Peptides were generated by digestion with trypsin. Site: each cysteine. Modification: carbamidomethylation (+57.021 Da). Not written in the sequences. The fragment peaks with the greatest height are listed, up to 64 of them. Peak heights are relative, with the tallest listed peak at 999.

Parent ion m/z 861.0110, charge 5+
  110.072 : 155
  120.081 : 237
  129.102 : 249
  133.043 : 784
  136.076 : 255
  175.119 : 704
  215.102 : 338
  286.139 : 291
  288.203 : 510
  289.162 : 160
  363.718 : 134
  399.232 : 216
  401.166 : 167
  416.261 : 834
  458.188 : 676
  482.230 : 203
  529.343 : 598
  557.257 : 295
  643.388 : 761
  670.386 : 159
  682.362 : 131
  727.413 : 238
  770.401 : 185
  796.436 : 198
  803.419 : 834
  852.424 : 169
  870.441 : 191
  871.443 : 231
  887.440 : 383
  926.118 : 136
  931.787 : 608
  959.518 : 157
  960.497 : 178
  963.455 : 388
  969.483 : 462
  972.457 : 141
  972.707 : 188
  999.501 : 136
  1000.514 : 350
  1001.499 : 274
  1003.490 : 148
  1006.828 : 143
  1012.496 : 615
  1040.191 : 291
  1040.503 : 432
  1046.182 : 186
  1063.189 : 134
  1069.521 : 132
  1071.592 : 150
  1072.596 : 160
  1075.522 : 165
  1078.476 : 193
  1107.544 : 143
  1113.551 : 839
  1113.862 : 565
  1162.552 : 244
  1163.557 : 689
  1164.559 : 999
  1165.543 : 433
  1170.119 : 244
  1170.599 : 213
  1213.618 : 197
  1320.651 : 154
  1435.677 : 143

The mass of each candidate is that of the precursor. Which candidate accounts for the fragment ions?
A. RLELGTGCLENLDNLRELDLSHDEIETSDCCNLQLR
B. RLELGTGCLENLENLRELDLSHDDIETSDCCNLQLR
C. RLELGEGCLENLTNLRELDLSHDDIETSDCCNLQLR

(B)
Tally of matched b and y ions: 19 for A, 22 for B and 18 for C.

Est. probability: 99%
Annotation: y1 175.119, y2 288.203, y3 416.261, y4 529.343, y5 643.388, y6 803.419, y7 963.455, y7(2+) 482.230, y8 1078.476, b3 399.232, b6 670.386, b7 727.413, b8 887.440, b9 1000.514, b17(2+) 999.501, b19(2+) 1113.551, b20(2+) 1170.119, b21(2+) 1213.618, b24(3+) 931.787, b25(3+) 969.483, b26(3+) 1012.496, b27(3+) 1046.182, imm. H 110.072, imm. C(cam) 133.043